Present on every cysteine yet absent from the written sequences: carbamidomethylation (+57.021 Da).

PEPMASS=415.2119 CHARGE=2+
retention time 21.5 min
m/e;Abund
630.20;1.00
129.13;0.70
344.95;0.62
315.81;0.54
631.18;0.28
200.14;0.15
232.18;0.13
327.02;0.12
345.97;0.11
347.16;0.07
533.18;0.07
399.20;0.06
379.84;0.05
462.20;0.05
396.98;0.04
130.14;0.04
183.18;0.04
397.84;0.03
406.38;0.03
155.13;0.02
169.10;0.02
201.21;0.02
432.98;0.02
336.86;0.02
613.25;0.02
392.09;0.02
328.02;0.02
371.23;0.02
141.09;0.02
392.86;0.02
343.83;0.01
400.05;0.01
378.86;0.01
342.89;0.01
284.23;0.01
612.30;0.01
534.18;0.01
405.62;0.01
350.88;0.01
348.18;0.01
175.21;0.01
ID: AKPADDGR
Certainty: very high
Elemental formula: C33H56N12O13; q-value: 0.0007
Identified fragments: 183.18 [b2-NH3] | 200.14 [b2] | 232.18 [y2] | 315.81 [y6 2+] | 347.16 [y3] | 379.84 [y7 2+] | 406.38 [parent-H2O 2+] | 462.20 [y4] | 533.18 [y5] | 534.18 [y5 iso1] | 630.20 [y6] | 631.18 [y6 iso1]

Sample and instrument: Digest: trypsin. The experiment used HCD for fragmentation. Fragment masses are of low resolution, good to about 0.5 m/z.